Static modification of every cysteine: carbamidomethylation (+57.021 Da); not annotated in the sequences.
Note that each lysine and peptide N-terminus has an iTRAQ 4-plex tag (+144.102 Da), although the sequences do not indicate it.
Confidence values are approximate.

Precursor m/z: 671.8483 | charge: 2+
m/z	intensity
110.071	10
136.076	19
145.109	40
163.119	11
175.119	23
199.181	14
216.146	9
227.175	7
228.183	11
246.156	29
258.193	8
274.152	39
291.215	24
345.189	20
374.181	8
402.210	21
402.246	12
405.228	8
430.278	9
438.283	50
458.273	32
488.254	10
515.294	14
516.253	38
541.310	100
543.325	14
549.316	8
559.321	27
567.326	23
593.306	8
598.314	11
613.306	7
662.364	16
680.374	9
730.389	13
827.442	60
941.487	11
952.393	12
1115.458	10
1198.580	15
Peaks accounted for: 438.28: y2, 567.33: y3, 730.39: y4, 827.44: y5, 941.49: y6, 274.15: b1, 402.21: b2, 516.25: b3, 613.31: b4, 549.32: y3-H2O, 246.16: a1, 488.25: a3, 402.25: int. EK, 662.36: int. PYEK, 136.08: imm(Y), 145.11: intact tag
Peptide: EQNPYEKF
Reliability: 0.99
Modified residues: only the fixed ones
Molecular formula: C56[13C]6H91N13[15N]2O18
Error: +0.9 ppm
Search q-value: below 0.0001
Species: Mus musculus
Neutral mass: 1341.682 Da
Order not shown by the fragments: K7-F8

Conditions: The sample derives from Mus musculus. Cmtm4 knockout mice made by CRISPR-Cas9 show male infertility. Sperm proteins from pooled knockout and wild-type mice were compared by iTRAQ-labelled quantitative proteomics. Digestion protease: trypsin. Tandem mass spectra were obtained on Q Exactive.